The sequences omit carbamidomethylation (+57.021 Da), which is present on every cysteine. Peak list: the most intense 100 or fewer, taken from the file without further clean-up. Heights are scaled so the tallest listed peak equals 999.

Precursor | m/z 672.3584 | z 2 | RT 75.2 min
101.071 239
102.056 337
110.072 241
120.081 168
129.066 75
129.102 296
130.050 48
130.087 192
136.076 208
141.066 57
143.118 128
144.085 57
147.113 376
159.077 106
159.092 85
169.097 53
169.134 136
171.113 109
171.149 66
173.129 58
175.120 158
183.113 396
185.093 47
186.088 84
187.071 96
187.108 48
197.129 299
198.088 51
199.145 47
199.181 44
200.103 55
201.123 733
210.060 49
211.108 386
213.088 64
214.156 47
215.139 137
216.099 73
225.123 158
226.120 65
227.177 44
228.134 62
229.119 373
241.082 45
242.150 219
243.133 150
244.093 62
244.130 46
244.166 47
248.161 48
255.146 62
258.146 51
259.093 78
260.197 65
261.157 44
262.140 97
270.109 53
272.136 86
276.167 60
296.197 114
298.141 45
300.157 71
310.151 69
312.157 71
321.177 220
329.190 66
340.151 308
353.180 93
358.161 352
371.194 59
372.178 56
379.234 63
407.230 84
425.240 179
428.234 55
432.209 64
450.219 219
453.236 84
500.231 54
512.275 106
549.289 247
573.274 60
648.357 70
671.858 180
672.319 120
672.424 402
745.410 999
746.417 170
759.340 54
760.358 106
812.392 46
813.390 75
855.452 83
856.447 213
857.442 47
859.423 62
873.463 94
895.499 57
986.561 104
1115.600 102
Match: EVELQPVVESSK
Confidence: firm, 99%
Mods: none
Molecular formula: C58H98N14O22
Calculated monoisotopic mass: 1342.6980 Da
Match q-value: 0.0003
Protein: UDP-galactose transporter (nstp-5, O02345)
Location: 378-389
Taxon: Caenorhabditis elegans
Peak labels:
y(7): 745.41
a(2): 201.12
b(2)-H2O: 211.11
y(1): 147.11
b(2): 229.12
b(3): 358.16
a(1): 102.06
b(3)-H2O: 340.15
internal-PV: 197.13
y(1)-H2O: 129.10
y(5): 549.29
imm(Q): 101.07
y(3): 321.18
internal-LQ: 242.15
y(4): 450.22
y(8)-NH3: 856.45
y(1)-NH3: 130.09
internal-PVVE: 425.24
y(7) isotope: 746.42
internal-EL-H2O: 225.12
internal-EL: 243.13
internal-EL-CO: 215.14
internal-PV-CO: 169.13
internal-PVV: 296.20
internal-PVVES: 512.28
y(9): 986.56
y(10): 1115.60
y(8): 873.46
internal-ELQ-H2O: 353.18
b(4)-H2O: 453.24
y(8)-H2O: 855.45
y(6): 648.36
internal-VV-CO: 171.15
internal-QP: 226.12
y(4)-H2O: 432.21
internal-ELQ: 371.19
y(8)-H2O^2+: 428.23
internal-LQ-CO: 214.16
internal-VV: 199.15

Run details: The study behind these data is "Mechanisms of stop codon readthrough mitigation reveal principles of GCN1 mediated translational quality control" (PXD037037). The study covers Caenorhabditis elegans and Homo sapiens. Peptides were generated by digestion with trypsin. For these measurements the instrument was Q Exactive HF and fragmentation was done by HCD.